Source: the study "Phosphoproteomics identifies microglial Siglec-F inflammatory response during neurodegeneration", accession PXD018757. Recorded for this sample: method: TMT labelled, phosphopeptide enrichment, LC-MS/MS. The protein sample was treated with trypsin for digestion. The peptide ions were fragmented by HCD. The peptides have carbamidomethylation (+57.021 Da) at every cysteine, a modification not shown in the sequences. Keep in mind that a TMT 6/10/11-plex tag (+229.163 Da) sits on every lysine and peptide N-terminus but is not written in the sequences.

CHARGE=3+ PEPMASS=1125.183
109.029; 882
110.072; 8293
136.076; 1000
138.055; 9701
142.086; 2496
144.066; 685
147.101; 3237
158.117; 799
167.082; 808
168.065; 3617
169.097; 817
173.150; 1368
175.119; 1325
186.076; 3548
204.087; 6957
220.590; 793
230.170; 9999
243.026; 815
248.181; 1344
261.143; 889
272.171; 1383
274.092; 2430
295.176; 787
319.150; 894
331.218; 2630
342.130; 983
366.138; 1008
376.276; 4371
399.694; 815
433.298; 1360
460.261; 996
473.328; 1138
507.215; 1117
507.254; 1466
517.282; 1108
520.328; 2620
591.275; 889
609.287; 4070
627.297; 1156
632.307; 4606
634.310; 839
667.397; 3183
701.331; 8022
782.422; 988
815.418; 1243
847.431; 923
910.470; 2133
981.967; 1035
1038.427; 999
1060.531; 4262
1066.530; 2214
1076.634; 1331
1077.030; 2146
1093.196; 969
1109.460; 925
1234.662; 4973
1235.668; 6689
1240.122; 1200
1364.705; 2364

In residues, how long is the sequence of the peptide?
Residues: 26.

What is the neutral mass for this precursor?
Neutral mass: 3372.527 Da; formula: (m/z − 1.00728) × 3.

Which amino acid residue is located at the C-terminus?
It is lysine (K).

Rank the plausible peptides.
TEGDS[+79.9663]PAAALS[+79.9663]PQMHQEPVQQDFSGK, probability 0.99

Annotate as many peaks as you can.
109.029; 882 ?
110.072; 8293 imm(H)
136.076; 1000 ?
138.055; 9701 ?
142.086; 2496 ?
144.066; 685 ?
147.101; 3237 ?
158.117; 799 ?
167.082; 808 ?
168.065; 3617 ?
169.097; 817 ?
173.150; 1368 ?
175.119; 1325 ?
186.076; 3548 ?
204.087; 6957 ?
220.590; 793 ?
230.170; 9999 intact tag
243.026; 815 ?
248.181; 1344 ?
261.143; 889 ?
272.171; 1383 ?
274.092; 2430 ?
295.176; 787 ?
319.150; 894 ?
331.218; 2630 b1
342.130; 983 ?
366.138; 1008 ?
376.276; 4371 y1
399.694; 815 ?
433.298; 1360 y2
460.261; 996 b2
473.328; 1138 ?
507.215; 1117 ?
507.254; 1466 ?
517.282; 1108 b3
520.328; 2620 y3
591.275; 889 ?
609.287; 4070 ?
627.297; 1156 ?
632.307; 4606 b4
634.310; 839 ?
667.397; 3183 y4
701.331; 8022 b5-H3PO4
782.422; 988 y5
815.418; 1243 ?
847.431; 923 ?
910.470; 2133 y6
981.967; 1035 ?
1038.427; 999 b8
1060.531; 4262 ?
1066.530; 2214 ?
1076.634; 1331 ?
1077.030; 2146 ?
1093.196; 969 ?
1109.460; 925 b9
1234.662; 4973 y9
1235.668; 6689 y9 M+1
1240.122; 1200 ?
1364.705; 2364 ?

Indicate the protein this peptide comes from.
Ankyrin-2 (Ank2, Q8C8R3), residues 3682 to 3707.

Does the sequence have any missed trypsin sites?
Zero.

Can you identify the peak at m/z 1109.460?
The peak at m/z 1109.460 is b9: the first 9 residues (TEGDSPAAA), charge 1+.